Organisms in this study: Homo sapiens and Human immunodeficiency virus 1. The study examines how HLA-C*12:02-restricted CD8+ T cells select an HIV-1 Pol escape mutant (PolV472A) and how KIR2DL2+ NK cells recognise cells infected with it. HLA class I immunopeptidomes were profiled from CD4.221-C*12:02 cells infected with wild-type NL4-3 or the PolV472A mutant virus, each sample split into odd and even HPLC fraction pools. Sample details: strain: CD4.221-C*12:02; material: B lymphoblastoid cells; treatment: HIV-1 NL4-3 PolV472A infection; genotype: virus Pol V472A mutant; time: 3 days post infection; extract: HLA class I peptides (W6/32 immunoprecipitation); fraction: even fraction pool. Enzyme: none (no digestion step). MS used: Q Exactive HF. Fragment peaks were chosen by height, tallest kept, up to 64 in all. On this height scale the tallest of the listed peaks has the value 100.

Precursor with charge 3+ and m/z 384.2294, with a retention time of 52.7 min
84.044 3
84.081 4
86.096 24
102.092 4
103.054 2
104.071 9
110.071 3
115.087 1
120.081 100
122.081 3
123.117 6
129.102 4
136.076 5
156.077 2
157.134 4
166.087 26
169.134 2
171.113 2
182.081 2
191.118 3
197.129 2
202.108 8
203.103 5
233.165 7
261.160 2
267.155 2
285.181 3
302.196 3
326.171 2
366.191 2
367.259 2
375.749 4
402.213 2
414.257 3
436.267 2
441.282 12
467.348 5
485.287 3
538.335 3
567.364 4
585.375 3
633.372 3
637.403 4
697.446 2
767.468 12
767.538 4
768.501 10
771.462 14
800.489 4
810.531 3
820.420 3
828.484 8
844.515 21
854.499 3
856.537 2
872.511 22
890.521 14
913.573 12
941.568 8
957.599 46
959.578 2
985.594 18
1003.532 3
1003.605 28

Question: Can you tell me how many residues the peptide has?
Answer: Length: 9 residues.

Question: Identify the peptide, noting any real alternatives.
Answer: FIRTPRTLF
Match probability: 99%
Other contenders: n/a

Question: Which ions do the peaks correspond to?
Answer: {"120.081": "F immonium", "957.599": "a(8)", "1003.605": "y(8)", "166.087": "y(1)", "86.096": "L/I immonium", "872.511": "b(7)", "844.515": "a(7)", "985.594": "b(8)", "890.521": "y(7)", "771.462": "b(6)", "233.165": "a(2)", "854.499": "b(7)-H2O", "633.372": "y(5)", "261.160": "b(2)"}

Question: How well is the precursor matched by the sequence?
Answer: Since the calculated m/z is 384.2292, the error works out to +0.4 ppm.

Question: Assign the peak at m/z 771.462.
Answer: It is b(6) at m/z 771.462: the first 6 residues (FIRTPR), charge 1+.

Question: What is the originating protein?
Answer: Unconventional myosin-Id (MYO1D, O94832, Homo sapiens), residues 680 to 688.